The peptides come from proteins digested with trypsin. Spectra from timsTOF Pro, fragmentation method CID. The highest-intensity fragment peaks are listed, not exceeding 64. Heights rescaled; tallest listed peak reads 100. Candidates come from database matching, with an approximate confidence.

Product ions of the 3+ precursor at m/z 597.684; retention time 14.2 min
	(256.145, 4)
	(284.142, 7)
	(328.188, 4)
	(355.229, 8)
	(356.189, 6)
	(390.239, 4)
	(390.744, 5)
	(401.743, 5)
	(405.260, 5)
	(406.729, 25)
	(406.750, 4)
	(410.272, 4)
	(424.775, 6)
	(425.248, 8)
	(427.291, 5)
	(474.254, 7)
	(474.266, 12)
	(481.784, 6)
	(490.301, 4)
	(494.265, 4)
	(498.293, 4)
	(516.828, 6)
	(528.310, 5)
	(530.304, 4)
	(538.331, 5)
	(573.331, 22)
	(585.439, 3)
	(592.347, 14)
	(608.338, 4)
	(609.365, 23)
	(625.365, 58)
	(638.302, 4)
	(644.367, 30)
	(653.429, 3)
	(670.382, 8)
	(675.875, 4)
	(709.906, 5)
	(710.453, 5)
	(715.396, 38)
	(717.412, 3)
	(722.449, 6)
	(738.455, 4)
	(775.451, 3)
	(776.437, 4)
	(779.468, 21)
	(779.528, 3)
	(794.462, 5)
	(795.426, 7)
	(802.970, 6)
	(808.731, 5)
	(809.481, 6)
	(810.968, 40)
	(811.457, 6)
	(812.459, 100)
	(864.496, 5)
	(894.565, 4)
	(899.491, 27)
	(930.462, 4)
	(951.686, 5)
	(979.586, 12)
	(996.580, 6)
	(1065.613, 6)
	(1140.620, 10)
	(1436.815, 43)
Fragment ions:
474.27: y4
573.33: y5
644.37: y6
715.40: y7
812.46: y8
406.73: y8^2
899.49: y9
1140.62: y11
670.38: y13^2
1436.82: y14
775.45: y15^2
810.97: y16^2
355.23: b4
779.47: b8
390.24: b8^2
979.59: b10
490.30: b10^2
794.46: y8-H2O
795.43: y8-NH3
709.91: y14-H2O^2
481.78: b10-NH3^2
530.30: b11-NH3^2
410.27: internal ALPK
425.25: internal PKAQ
538.33: internal PKAQL
625.37: internal PKAQLS
Hits:
  GIALPKAQLSPAAVEIGR (confidence 0.99)
Modified residues: none
Formula: C80H139N23O23
Calculated mass: 1790.0414 Da
Share of listed intensity explained: 71%
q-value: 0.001
Measured neutral mass: 1790.030 Da
Order not shown by the fragments: G1-I2, K6-A7, E15-R18